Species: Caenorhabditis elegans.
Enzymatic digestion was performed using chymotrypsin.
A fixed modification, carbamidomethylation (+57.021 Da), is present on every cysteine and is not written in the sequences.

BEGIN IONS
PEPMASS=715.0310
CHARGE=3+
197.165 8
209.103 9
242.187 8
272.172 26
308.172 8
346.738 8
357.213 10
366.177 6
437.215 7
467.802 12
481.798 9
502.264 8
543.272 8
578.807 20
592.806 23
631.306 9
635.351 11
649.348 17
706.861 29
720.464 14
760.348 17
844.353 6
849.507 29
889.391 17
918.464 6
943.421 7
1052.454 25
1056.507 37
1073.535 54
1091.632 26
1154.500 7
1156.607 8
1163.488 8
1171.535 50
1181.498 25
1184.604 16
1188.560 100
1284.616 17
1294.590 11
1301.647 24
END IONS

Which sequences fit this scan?
KKRAHVEIEYEEETEPR
Certainty: 0.99

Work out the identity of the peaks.
849.507: b7+, 272.172: y2+, 1091.632: b9+, 1181.498: y9+, 1052.454: y8+, 760.348: y6+, 889.391: y7+, 720.464: b6+, 1294.590: y10+, 631.306: y5+, 481.798: b8++, 502.264: y4+, 1163.488: y9-H2O+, 308.172: int(AHV), 437.215: int(AHVE), 366.177: int(HVE)